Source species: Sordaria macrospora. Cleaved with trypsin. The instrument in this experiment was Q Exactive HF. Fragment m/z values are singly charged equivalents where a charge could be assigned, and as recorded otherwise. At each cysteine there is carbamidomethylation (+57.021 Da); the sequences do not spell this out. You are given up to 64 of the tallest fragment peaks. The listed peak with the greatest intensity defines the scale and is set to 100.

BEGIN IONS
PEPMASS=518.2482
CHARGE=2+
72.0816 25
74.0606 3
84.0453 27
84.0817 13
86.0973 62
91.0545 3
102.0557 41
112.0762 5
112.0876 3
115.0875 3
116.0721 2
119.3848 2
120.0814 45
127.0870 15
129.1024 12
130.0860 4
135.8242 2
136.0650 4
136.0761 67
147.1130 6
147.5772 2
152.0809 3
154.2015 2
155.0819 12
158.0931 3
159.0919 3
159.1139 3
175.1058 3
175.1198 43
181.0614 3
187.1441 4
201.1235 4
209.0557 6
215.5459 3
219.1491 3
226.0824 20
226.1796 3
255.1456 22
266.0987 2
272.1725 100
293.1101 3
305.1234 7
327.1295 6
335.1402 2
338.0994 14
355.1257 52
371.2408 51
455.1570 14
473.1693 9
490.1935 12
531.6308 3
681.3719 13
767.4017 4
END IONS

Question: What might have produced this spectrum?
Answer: (pyro)-QNEYFVPR [0.99]

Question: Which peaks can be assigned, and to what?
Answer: 272.1725 [y(2)]; 136.0761 [Imm-Y]; 355.1257 [b(3)]; 371.2408 [y(3)]; 120.0814 [Imm-F]; 175.1198 [y(1)]; 102.0557 [Imm-E]; 84.0453 [a(1)]; 72.0816 [Imm-V]; 255.1456 [y(2)-NH3]; 226.0824 [b(2)]; 338.0994 [b(3)-NH3]; 681.3719 [y(5)]; 327.1295 [a(3)]; 209.0557 [b(2)-NH3]; 158.0931 [y(1)-NH3]; 112.0876 [Imm-R-NH3]

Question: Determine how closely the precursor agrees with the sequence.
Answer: m/z calculated: 518.2483. Resulting error: -0.3 ppm.

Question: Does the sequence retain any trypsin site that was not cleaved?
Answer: There are none.

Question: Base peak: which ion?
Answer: Ion: y(2). m/z: 272.1725. Corresponds to the last 2 residues (PR), charge 1+.